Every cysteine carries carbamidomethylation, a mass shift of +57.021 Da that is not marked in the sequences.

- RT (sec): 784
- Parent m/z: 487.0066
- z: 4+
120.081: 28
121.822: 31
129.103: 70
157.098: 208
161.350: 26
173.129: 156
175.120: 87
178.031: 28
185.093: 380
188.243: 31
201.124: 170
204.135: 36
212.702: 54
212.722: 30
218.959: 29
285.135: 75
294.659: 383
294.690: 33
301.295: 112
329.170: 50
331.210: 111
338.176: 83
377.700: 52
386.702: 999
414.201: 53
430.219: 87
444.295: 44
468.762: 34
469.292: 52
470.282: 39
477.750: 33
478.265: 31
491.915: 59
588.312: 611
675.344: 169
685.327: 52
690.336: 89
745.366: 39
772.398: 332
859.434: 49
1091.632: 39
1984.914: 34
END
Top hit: LAIQEMVSLTSPSAPASSR
Probability: 85%
Alternatives: something else [15%]
Mods: none; Formula: C82H141N23O29S; Calculated monoisotopic mass: 1943.9986 Da; Bond coverage: 5 of 18; Protein's organism: Homo sapiens
Fragment assignments: y1 = 175.120; y6 = 588.312; y6++ = 294.659; y7 = 675.344; y7++ = 338.176; y8 = 772.398; y8++ = 386.702; y9 = 859.434; y9++ = 430.219; y7-H2O++ = 329.170; y8-H2O++ = 377.700; int. SP-CO = 157.098; int. SL-CO = 173.129; int. SP = 185.093; int. SL = 201.124

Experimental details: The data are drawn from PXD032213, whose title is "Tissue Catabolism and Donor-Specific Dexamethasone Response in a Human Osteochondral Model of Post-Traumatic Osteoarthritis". The origin of the sample is Homo sapiens. The digesting enzyme was trypsin. For these measurements the instrument was Q Exactive HF-X and fragmentation was done by HCD.